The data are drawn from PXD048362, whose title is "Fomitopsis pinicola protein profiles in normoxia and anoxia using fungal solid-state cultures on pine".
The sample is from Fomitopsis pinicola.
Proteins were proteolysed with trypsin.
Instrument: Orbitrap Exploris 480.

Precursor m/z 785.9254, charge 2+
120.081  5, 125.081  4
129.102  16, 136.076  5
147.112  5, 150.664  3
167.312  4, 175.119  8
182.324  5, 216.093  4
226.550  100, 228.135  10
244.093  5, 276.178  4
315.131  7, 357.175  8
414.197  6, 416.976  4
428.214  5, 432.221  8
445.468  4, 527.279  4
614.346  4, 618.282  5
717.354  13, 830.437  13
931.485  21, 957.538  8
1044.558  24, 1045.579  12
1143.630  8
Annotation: {"y1 +R": 175.119, "y4 +GAE": 432.221, "y6 +AD": 618.282, "y7 +V": 717.354, "y8 +I": 830.437, "y9 +T": 931.485, "y10 +L": 1044.558, "y11 +V": 1143.630, "b2 +IN": 228.135, "b3 +E": 357.175, "b4 +A": 428.214, "b5 +V": 527.279, "internal ADG": 244.093, "internal NEA": 315.131, "internal NEAV": 414.197}
ID: INEAVLTIVADGAER (confidence 99%)
Formula: C67H115N19O24
Calculated mass: 1569.8362 Da
Precursor mass error: +0.0 ppm
Explained intensity: 44%
Backbone bonds with an ion: 10 of 14
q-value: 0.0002
Measured neutral mass: 1569.836 Da
Order not fixed by the main ion series: I1-N2, A10-D11, G12-E14